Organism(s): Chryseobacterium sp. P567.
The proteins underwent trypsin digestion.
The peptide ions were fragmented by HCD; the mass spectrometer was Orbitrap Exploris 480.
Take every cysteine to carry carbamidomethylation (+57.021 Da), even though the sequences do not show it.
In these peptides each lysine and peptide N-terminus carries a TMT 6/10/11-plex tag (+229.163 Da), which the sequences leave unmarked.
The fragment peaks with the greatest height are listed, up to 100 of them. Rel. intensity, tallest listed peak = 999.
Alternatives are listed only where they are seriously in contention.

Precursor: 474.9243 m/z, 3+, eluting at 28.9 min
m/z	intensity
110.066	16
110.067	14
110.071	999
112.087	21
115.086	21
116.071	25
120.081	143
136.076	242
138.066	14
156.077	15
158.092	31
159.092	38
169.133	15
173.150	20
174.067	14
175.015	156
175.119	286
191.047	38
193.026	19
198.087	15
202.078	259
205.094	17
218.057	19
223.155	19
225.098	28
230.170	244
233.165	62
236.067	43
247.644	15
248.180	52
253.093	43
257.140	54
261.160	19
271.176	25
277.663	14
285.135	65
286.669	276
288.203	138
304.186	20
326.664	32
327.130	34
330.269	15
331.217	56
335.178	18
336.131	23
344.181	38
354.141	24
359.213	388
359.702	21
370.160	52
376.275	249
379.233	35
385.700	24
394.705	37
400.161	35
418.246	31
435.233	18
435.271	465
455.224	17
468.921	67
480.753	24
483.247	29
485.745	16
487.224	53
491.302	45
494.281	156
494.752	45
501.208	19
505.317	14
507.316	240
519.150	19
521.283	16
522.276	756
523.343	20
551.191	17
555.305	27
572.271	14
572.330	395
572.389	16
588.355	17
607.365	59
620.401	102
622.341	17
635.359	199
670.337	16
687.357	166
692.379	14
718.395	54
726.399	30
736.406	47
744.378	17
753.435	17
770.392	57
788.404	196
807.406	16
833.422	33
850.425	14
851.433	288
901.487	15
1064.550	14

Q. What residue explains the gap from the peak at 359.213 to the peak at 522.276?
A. They sit 163.063 apart, and that matches tyrosine (Y) (residue mass 163.063).

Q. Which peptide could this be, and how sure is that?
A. EYITDHFIR (99%)

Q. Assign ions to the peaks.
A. H immonium (110.07) | R-NH3 immonium (112.09) | F immonium (120.08) | Y immonium (136.08) | y1-NH3 (158.09) | y1 (175.12) | int(DH-CO) (225.10) | intact tag (230.17) | int(FI-CO) (233.17) | int(DH) (253.09) | int(HF-CO) (257.14) | int(FI) (261.16) | y2-NH3 (271.18) | int(HF) (285.14) | y4++ (286.67) | y2 (288.20) | a1 (331.22) | y5-H2O++ (335.18) | int(TDH-H2O) (336.13) | y5++ (344.18) | int(TDH) (354.14) | b1 (359.21) | y6-H2O++ (385.70) | y6++ (394.71) | int(DHF) (400.16) | y3-NH3 (418.25) | y3 (435.27) | p-H2O+++ (468.92) | b6-H2O++ (485.75) | a2 (494.28) | b6++ (494.75) | int(TDHF) (501.21) | b2 (522.28) | y4-NH3 (555.31) | y4 (572.33) | a3 (607.37) | b3 (635.36) | y5 (687.36) | b4-H2O (718.40) | b4 (736.41) | y6-H2O (770.39) | y6 (788.40) | b5-H2O (833.42) | b5 (851.43) | y7 (901.49) | y8 (1064.55)